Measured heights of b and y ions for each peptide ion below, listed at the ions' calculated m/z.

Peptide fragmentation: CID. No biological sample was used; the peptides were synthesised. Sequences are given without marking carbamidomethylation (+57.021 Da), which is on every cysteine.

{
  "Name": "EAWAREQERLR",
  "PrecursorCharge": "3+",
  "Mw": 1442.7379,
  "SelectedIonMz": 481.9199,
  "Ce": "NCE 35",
  "productMz": [175.119, 201.087, 222.656, 287.177, 288.203, 351.206, 387.166, 415.728, 436.206, 444.304, 458.203, 493.778, 529.297, 573.347, 578.778, 614.305, 622.336, 635.320, 657.855, 743.347, 830.448, 1000.448],
  "intensity": [24, 3, 27, 6, 15, 91, 3, 79, 6, 9, 9, 9, 27, 6, 33, 82, 100, 33, 21, 33, 3, 9],
  "ann": ["y1+", "b2+", "y3++", "y4++", "y2+", "y5++", "b3+", "y6++", "b7++", "y3+", "b4+", "y7++", "y8++", "y4+", "b9++", "b5+", "y9++", "b10++", "y10++", "b6+", "y6+", "b8+"]
}

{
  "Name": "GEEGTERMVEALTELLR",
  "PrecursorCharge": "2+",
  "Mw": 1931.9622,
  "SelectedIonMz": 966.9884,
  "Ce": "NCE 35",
  "productMz": [401.287, 445.687, 472.774, 595.261, 631.377, 702.327, 744.461, 759.327, 815.499, 823.391, 873.956, 879.933, 890.367, 989.436, 1043.609, 1118.478, 1174.650, 1189.515, 1302.599, 1403.647, 1532.690, 1560.841, 1645.774, 1758.858, 1875.948],
  "intensity": [25, 9, 6, 10, 16, 19, 9, 66, 69, 4, 3, 3, 8, 14, 17, 100, 29, 21, 8, 4, 34, 5, 6, 37, 5],
  "ann": ["y3+", "b8++", "y8++", "b11++", "y5+", "b13++", "y6+", "b7+", "y7+", "b15++", "y15++", "b16++", "b8+", "b9+", "y9+", "b10+", "y10+", "b11+", "b12+", "b13+", "b14+", "y13+", "b15+", "b16+", "y16+"]
}

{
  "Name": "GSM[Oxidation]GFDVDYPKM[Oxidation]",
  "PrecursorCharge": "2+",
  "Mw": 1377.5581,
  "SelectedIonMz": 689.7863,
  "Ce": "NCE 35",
  "productMz": [292.096, 294.148, 349.118, 391.201, 442.197, 496.186, 515.731, 544.242, 554.264, 607.263, 611.213, 617.760, 661.276, 669.291, 710.281, 768.360, 825.308, 883.387, 988.372, 1030.455, 1085.424, 1087.476, 1213.519],
  "intensity": [1, 6, 2, 100, 1, 7, 2, 1, 28, 8, 6, 15, 18, 29, 14, 11, 26, 28, 72, 3, 2, 11, 9],
  "ann": ["b3+", "y2+", "b4+", "y3+", "y7++", "b5+", "y8++", "y9++", "y4+", "b11++", "b6+", "y10++", "y11++", "y5+", "b7+", "y6+", "b8+", "y7+", "b9+", "y8+", "b10+", "y9+", "b11+"]
}

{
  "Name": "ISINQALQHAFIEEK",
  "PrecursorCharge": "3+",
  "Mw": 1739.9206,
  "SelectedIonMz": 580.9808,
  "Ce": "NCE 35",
  "productMz": [201.123, 276.155, 314.207, 405.198, 428.250, 437.227, 501.256, 503.277, 518.282, 538.796, 556.309, 557.798, 593.317, 612.330, 627.346, 657.346, 665.350, 668.872, 714.367, 733.394, 736.388, 740.430, 770.910, 797.915, 814.426, 873.446, 1001.505],
  "intensity": [10, 7, 1, 2, 2, 5, 3, 4, 3, 5, 3, 18, 21, 3, 2, 17, 4, 3, 100, 12, 5, 1, 84, 1, 64, 4, 2],
  "ann": ["b2+", "y2+", "b3+", "y3+", "b4+", "y7++", "y8++", "b9++", "y4+", "b10++", "b5+", "y9++", "y10++", "b11++", "b6+", "y11++", "y5+", "b12++", "y12++", "b13++", "y6+", "b7+", "y13++", "b14++", "y14++", "y7+", "y8+"]
}

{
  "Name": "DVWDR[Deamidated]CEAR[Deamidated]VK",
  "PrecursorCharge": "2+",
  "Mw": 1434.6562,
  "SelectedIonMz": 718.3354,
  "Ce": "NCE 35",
  "productMz": [215.103, 246.181, 302.177, 401.182, 403.266, 474.303, 516.209, 517.206, 518.248, 603.346, 611.288, 645.283, 660.822, 673.294, 763.377, 833.325, 920.462, 962.367, 1033.404, 1035.489, 1190.490, 1221.568, 1289.558],
  "intensity": [2, 12, 3, 7, 15, 16, 9, 1, 1, 53, 100, 1, 3, 8, 32, 3, 13, 7, 13, 25, 18, 4, 35],
  "ann": ["b2+", "y2+", "y5++", "b3+", "y3+", "y4+", "b4+", "b8++", "y8++", "y5+", "y9++", "b10++", "y10++", "b5+", "y6+", "b6+", "y7+", "b7+", "b8+", "y8+", "b9+", "y9+", "b10+"]
}

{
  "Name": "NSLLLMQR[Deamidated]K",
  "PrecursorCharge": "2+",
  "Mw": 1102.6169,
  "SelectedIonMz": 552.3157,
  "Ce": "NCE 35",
  "productMz": [202.082, 282.152, 304.198, 315.166, 338.694, 395.236, 428.250, 432.257, 451.778, 479.263, 495.294, 541.334, 563.297, 672.375, 676.381, 789.465, 800.433, 902.549, 957.519],
  "intensity": [13, 1, 14, 49, 3, 6, 62, 34, 18, 9, 45, 62, 59, 28, 100, 66, 18, 19, 28],
  "ann": ["b2+", "y4++", "y2+", "b3+", "y5++", "y6++", "b4+", "y3+", "y7++", "b8++", "y8++", "b5+", "y4+", "b6+", "y5+", "y6+", "b7+", "y7+", "b8+"]
}

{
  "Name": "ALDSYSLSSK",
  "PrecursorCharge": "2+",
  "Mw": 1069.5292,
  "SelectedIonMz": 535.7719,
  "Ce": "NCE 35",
  "productMz": [185.128, 234.145, 261.150, 300.155, 321.177, 386.198, 387.187, 434.261, 443.711, 500.253, 521.293, 550.251, 637.283, 684.356, 750.367, 771.388, 837.399, 886.415, 924.431],
  "intensity": [17, 2, 1, 10, 12, 3, 11, 9, 4, 6, 19, 5, 4, 14, 3, 20, 3, 100, 2],
  "ann": ["b2+", "y2+", "y5++", "b3+", "y3+", "y7++", "b4+", "y4+", "y8++", "y9++", "y5+", "b5+", "b6+", "y6+", "b7+", "y7+", "b8+", "y8+", "b9+"]
}

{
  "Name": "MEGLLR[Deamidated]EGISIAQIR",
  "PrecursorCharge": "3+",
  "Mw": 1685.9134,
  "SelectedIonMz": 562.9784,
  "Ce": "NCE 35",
  "productMz": [175.119, 244.153, 261.090, 288.203, 300.695, 318.112, 344.211, 400.753, 416.262, 429.264, 431.196, 444.218, 487.299, 493.785, 500.760, 544.280, 572.328, 600.383, 628.870, 636.337, 687.415, 700.366, 701.365, 713.922, 756.908, 778.444, 800.499, 830.408, 857.520, 887.429, 1000.513, 1087.545],
  "intensity": [2, 2, 1, 8, 2, 1, 12, 4, 23, 2, 2, 3, 100, 6, 29, 20, 3, 25, 3, 21, 44, 8, 6, 7, 7, 3, 3, 2, 2, 13, 18, 4],
  "ann": ["y1+", "y4++", "b2+", "y2+", "y5++", "b3+", "y6++", "y7++", "y3+", "y8++", "b4+", "b8++", "y4+", "y9++", "b9++", "b5+", "y10++", "y5+", "y11++", "b12++", "y6+", "b13++", "b6+", "y13++", "b14++", "y14++", "y7+", "b7+", "y8+", "b8+", "b9+", "b10+"]
}

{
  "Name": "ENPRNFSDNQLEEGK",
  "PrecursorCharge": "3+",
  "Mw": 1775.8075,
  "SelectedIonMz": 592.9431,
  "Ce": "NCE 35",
  "productMz": [204.134, 244.093, 288.155, 333.177, 341.146, 352.185, 379.683, 409.206, 423.199, 462.219, 466.720, 480.712, 497.247, 510.236, 537.734, 575.304, 583.770, 601.763, 640.791, 658.305, 703.362, 718.842, 722.826, 758.358, 767.368, 787.348, 815.858, 817.405, 824.390, 845.390, 932.432, 960.417, 1019.464],
  "intensity": [8, 5, 2, 11, 2, 2, 1, 6, 3, 30, 6, 7, 2, 5, 5, 100, 41, 5, 5, 3, 9, 2, 4, 8, 95, 5, 1, 11, 2, 1, 14, 1, 6],
  "ann": ["y2+", "b2+", "y5++", "y3+", "b3+", "y6++", "b6++", "y7++", "b7++", "y4+", "y8++", "b8++", "b4+", "y9++", "b9++", "y5+", "y10++", "b10++", "y11++", "b11++", "y6+", "y12++", "b12++", "b6+", "y13++", "b13++", "b14++", "y7+", "y14++", "b7+", "y8+", "b8+", "y9+"]
}

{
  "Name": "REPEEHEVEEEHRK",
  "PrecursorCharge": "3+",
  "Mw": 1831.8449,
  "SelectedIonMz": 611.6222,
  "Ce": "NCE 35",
  "productMz": [286.151, 303.214, 349.683, 389.678, 414.204, 440.273, 454.199, 463.738, 503.733, 512.246, 528.259, 568.254, 569.315, 596.789, 632.776, 641.289, 661.310, 697.297, 698.358, 725.831, 765.826, 774.358, 778.348, 827.401, 838.879, 843.877, 907.390, 926.469, 1006.459, 1055.512, 1135.501, 1393.587],
  "intensity": [4, 3, 2, 41, 2, 24, 80, 7, 25, 19, 8, 21, 100, 24, 13, 17, 11, 23, 17, 2, 6, 24, 10, 22, 2, 9, 10, 17, 3, 5, 2, 1],
  "ann": ["b2+", "y2+", "y5++", "b6++", "y6++", "y3+", "b7++", "y7++", "b8++", "b4+", "y8++", "b9++", "y4+", "y9++", "b10++", "b5+", "y10++", "b11++", "y5+", "y11++", "b12++", "y12++", "b6+", "y6+", "y13++", "b13++", "b7+", "y7+", "b8+", "y8+", "b9+", "b11+"]
}

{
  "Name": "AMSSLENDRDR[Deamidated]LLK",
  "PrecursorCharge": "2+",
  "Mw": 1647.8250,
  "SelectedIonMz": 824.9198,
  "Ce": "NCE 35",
  "productMz": [260.197, 373.281, 490.233, 502.727, 530.366, 560.240, 580.307, 619.276, 638.783, 645.393, 680.365, 695.325, 723.881, 733.319, 751.867, 789.401, 801.494, 848.345, 916.521, 1004.447, 1030.564, 1119.474, 1159.607, 1276.559, 1389.643, 1446.755, 1502.727],
  "intensity": [12, 97, 4, 1, 31, 3, 2, 6, 9, 6, 6, 11, 17, 4, 20, 13, 44, 30, 6, 9, 12, 100, 7, 16, 21, 4, 32],
  "ann": ["y2+", "y3+", "b5+", "b9++", "y4+", "b10++", "y9++", "b6+", "b11++", "y5+", "y11++", "b12++", "y12++", "b7+", "b13++", "y13++", "y6+", "b8+", "y7+", "b9+", "y8+", "b10+", "y9+", "b11+", "b12+", "y12+", "b13+"]
}

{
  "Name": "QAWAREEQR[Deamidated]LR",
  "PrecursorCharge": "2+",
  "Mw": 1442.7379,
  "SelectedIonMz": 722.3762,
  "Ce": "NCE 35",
  "productMz": [288.203, 371.685, 386.182, 416.220, 445.288, 457.219, 500.236, 529.789, 573.347, 578.778, 613.320, 622.828, 635.320, 658.347, 702.389, 742.363, 831.432, 871.406, 987.533, 999.464, 1156.549, 1269.633, 1315.687],
  "intensity": [22, 5, 5, 2, 6, 1, 3, 5, 78, 8, 26, 13, 5, 45, 100, 24, 16, 94, 2, 11, 4, 42, 3],
  "ann": ["y2+", "b6++", "b3+", "y6++", "y3+", "b4+", "b8++", "y8++", "y4+", "b9++", "b5+", "y9++", "b10++", "y10++", "y5+", "b6+", "y6+", "b7+", "y7+", "b8+", "b9+", "b10+", "y10+"]
}

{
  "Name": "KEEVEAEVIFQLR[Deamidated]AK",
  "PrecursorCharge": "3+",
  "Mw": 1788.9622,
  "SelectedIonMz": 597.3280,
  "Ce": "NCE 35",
  "productMz": [218.150, 244.663, 258.145, 343.671, 375.235, 387.187, 408.193, 438.769, 457.727, 486.256, 488.319, 514.269, 552.824, 587.803, 588.343, 615.298, 616.378, 651.832, 652.864, 686.336, 702.398, 708.374, 763.446, 766.920, 786.917, 815.378, 822.436, 831.441, 876.530, 914.447, 975.599, 1027.531],
  "intensity": [14, 2, 1, 5, 9, 2, 5, 6, 13, 5, 15, 55, 15, 100, 56, 6, 7, 17, 1, 19, 4, 20, 9, 8, 9, 13, 14, 5, 2, 23, 1, 13],
  "ann": ["y2+", "y4++", "b2+", "b6++", "y3+", "b3+", "b7++", "y7++", "b8++", "b4+", "y4+", "b9++", "y9++", "b10++", "y10++", "b5+", "y5+", "b11++", "y11++", "b6+", "y12++", "b12++", "y6+", "y13++", "b13++", "b7+", "b14++", "y14++", "y7+", "b8+", "y8+", "b9+"]
}

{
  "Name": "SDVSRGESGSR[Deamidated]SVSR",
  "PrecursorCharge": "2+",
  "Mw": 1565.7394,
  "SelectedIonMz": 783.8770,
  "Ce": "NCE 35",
  "productMz": [448.251, 545.268, 653.305, 682.847, 731.332, 749.390, 818.364, 836.422, 875.385, 962.417, 1022.486, 1119.503, 1305.603, 1392.635],
  "intensity": [13, 4, 1, 100, 10, 2, 1, 8, 1, 1, 5, 1, 1, 1],
  "ann": ["y4+", "b5+", "b13++", "y13++", "b7+", "y7+", "b8+", "y8+", "b9+", "b10+", "y10+", "b11+", "b13+", "b14+"]
}